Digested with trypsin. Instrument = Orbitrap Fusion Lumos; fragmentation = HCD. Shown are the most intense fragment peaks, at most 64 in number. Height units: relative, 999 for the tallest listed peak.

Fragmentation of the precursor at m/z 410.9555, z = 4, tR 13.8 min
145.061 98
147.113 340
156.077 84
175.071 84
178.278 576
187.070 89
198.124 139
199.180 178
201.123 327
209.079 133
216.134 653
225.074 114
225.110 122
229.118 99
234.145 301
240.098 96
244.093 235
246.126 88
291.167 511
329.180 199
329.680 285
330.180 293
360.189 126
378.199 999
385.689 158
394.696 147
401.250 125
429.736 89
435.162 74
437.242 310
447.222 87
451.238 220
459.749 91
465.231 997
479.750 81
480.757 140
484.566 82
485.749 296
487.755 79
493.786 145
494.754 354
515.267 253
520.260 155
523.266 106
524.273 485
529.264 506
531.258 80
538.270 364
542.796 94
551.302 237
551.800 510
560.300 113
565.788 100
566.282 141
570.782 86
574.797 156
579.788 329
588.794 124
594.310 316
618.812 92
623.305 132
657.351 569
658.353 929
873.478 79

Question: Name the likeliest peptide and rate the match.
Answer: EQRMRSLSSTSSGSK
Certainty: 99%

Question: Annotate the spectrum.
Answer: SG internal (145.06); y1 (147.11); SS internal (175.07); SL internal (201.12); y2-H2O (216.13); y2 (234.15); b2-H2O (240.10); y3 (291.17); y4-H2O (360.19); y4 (378.20); b6-H2O++ (385.69); b6++ (394.70); y5-H2O (447.22); b7++ (451.24); y5 (465.23); b8-H2O++ (485.75); b8++ (494.75); b9-H2O++ (529.26); b9++ (538.27); y6 (566.28); b10-H2O++ (579.79); b10++ (588.79); b11-H2O++ (623.31)